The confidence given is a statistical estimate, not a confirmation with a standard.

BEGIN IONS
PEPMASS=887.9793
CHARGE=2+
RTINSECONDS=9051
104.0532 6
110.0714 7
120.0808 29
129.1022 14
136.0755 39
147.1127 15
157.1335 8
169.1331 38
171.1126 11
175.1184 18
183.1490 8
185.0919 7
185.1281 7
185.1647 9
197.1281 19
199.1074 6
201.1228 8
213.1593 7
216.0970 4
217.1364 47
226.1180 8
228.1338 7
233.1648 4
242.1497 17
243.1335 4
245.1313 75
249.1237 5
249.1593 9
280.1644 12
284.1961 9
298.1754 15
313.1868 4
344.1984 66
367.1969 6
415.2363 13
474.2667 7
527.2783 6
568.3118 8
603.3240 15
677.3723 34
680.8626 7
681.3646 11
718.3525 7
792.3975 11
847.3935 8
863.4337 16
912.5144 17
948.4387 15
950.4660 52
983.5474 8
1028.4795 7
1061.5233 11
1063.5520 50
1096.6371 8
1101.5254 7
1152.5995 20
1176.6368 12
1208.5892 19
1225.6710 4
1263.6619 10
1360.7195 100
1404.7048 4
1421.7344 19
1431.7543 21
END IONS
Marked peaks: Imm-M at 104.0532, Imm-F at 120.0808, LA-CO internal at 157.1335, VA internal at 171.1126, y1+ at 175.1184, PS internal at 185.0919, LA internal at 185.1281, LV-CO internal at 185.1647, SI internal at 201.1228, LV internal at 213.1593, a2+ at 217.1364, NL internal at 228.1338, b2+ at 245.1313, PSI-H2O internal at 280.1644, LVA internal at 284.1961, PSI internal at 298.1754, b3+ at 344.1984, b4+ at 415.2363, y6+ at 677.3723, y13++ at 680.8626, y13++ iso1 at 681.3646, y7+ at 792.3975, y8+ at 863.4337, b9+ at 912.5144, y9+ at 950.4660, b10+ at 983.5474, y10+ at 1063.5520, y11+ at 1176.6368, y12+ at 1263.6619, y13+ at 1360.7195, y14+ at 1431.7543
First choice: MLVAPSILSADFGNLAR
Est. probability: 99%
Alternative assignments: -
Mods: none
Calculated monoisotopic mass: 1773.9447 Da
Precursor mass error: -0.4 ppm
Bond coverage: 11 of 16
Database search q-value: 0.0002
Measured neutral mass: 1773.944 Da
Order not shown by the fragments: M1-L2, F12-A16

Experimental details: Conditions of this sample: organism: microbial mat metagenome (Epsilon- and Gammaproteobacteria); material: filamentous microbial biofilm; setting: shallow-water marine gas vent, about 3 m depth; extract: total protein, Laemmli buffer and urea, in-gel trypsin digest; method: label-free nanoLC-MS/MS, C18, Q Exactive HF, data-dependent acquisition. The enzyme used for digestion was trypsin.